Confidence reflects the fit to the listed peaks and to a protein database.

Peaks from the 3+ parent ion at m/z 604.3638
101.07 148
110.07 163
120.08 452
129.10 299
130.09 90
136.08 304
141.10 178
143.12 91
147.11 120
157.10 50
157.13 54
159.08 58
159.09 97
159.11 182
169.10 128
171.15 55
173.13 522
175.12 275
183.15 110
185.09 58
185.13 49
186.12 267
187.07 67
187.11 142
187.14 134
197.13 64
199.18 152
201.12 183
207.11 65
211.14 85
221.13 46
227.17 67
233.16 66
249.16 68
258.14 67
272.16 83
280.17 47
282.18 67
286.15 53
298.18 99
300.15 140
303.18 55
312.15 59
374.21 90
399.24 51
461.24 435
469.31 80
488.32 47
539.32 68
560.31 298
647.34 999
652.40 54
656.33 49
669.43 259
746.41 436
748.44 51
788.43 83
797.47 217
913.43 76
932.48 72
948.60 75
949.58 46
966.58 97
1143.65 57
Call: SLGLK[Carbamidomethyl]LPISVVSVSAQR
Match probability: 0.70
Alternatives: none in contention
Labelled peaks: 647.34 -> y6 | 173.13 -> a2 | 746.41 -> y7 | 461.24 -> y4 | 560.31 -> y5 | 175.12 -> y1 | 669.43 -> b6 | 797.47 -> y15-NH3++ | 201.12 -> b2 | 159.11 -> int(SV-CO) | 101.07 -> Imm-Q | 187.11 -> int(SV) | 169.10 -> int(SV-H2O) | 183.15 -> int(LP-CO) | 298.18 -> int(PIS) | 966.58 -> b9 | 374.21 -> y3 | 211.14 -> int(LP) | 469.31 -> int(LGLK[Carbamidomethyl]) | 948.60 -> b9-H2O | 539.32 -> b5-NH3 | 258.14 -> b3 | 159.08 -> int(SA) | 303.18 -> y2 | 652.40 -> b6-NH3 | 286.15 -> y2-NH3 | 280.17 -> int(PIS-H2O) | 949.58 -> b9-NH3

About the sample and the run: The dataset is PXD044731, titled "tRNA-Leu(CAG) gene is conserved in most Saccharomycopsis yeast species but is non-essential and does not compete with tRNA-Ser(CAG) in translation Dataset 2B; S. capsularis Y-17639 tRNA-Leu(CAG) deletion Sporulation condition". The sample was prepared from Saccharomycopsis capsularis. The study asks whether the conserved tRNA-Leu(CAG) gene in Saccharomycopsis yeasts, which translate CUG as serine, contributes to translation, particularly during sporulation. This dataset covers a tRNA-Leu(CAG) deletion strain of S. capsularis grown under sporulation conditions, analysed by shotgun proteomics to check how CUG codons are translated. Recorded for this sample: strain: NRRL Y-17639; genotype: tRNA-Leu(CAG) deletion; material: cells; treatment: sporulation condition; medium: YM agar; time: 24 days at 25 °C. Digested with trypsin. The instrument in this experiment was Q Exactive. Charge deconvolution was applied to those fragments whose charge was readable.